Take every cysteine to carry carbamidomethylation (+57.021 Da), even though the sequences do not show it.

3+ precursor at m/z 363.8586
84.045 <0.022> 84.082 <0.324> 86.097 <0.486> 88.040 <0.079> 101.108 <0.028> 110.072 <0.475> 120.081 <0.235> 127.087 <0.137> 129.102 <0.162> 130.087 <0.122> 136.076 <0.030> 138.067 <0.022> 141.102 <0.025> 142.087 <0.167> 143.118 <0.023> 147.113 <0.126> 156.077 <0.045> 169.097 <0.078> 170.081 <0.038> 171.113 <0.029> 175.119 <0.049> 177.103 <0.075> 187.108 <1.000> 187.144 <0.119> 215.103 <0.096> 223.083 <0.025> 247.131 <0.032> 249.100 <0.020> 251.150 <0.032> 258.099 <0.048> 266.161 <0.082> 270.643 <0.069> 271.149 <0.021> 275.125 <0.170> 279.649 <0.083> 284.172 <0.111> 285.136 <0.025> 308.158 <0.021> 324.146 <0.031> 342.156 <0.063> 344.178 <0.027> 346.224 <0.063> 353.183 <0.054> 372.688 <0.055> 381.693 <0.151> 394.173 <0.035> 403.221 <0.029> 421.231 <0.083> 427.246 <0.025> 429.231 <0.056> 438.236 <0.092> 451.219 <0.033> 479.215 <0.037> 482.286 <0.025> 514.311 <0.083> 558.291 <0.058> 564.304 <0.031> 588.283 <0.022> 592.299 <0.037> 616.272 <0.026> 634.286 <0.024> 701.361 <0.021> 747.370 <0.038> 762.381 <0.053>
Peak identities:
y1: 147.113
y2: 284.172
y3: 421.231
y4: 558.291
y4++: 279.649
y5++: 353.183
y6: 762.381
y6++: 381.693
y7++: 438.236
b2: 215.103
y1-H2O: 129.102
y1-NH3: 130.087
y2-H2O: 266.161
y3-H2O: 403.221
a1: 88.040
a2: 187.108
internal LG-CO: 143.118
internal LG: 171.113
internal HH-CO: 247.131
internal HH: 275.125
internal FH: 285.136
internal GFH: 342.156
internal GFHH: 479.215
imm K-NH3: 84.082
imm L/I: 86.097
imm K: 101.108
imm H: 110.072
imm F: 120.081
Best match: DVLGFHHHK
Probability: 99%
Molecular formula: C50H72N16O12 | Monoisotopic mass: 1088.5516 Da | Backbone bonds with an ion: 7 of 8 | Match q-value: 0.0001 | Neutral mass: 1088.554 Da | Order not shown by the fragments: D1-V2

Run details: The protein sample was treated with trypsin for digestion. The fragmentation method was HCD.